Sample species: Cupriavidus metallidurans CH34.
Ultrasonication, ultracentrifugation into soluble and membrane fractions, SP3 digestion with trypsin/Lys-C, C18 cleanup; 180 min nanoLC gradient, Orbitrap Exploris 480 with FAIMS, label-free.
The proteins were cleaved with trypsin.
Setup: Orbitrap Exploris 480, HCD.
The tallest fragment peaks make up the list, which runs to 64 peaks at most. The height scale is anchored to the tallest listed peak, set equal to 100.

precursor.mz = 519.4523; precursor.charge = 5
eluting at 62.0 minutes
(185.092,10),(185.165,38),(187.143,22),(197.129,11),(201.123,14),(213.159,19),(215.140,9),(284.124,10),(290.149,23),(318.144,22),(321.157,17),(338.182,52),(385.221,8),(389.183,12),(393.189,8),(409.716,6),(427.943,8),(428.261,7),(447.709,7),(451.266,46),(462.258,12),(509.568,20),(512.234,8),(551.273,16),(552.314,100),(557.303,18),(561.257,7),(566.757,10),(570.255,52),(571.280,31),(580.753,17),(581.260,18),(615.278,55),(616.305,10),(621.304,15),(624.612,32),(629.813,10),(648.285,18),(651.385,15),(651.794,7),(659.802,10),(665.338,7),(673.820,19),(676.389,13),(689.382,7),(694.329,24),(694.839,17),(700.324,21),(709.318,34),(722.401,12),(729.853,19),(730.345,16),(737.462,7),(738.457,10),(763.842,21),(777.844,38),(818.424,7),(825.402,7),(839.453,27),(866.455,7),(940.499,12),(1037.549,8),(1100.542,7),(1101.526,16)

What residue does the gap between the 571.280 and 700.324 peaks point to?
The gap amounts to 129.044; the matching residue is glutamate (E) at residue mass 129.043.

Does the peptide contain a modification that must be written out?
No, none to report.

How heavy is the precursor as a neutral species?
It is 2592.225 Da, since (m/z − 1.00728) × 5 gives that value.

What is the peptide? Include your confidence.
- RLDADEHGEHWAHPGYAVTLYR (99%)

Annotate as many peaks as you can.
338.182  y2
451.266  y3
552.314  y4
651.385  y5
385.221  b3
571.280  b5
700.324  b6
447.709  b8++
512.234  b9++
580.753  b10++
709.318  b12++
777.844  b13++
570.255  b15+++
624.612  b16+++
648.285  b17+++
321.157  y2-NH3
187.143  int. TL-CO
197.129  int. TL-H2O
201.123  int. VT
215.140  int. TL
318.144  int. PGY
389.183  int. PGYA

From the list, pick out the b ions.
b3, b5, b6, b8, b9, b10, b12, b13, b15, b16 and b17.

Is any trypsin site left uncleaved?
Yes, 1: after R1.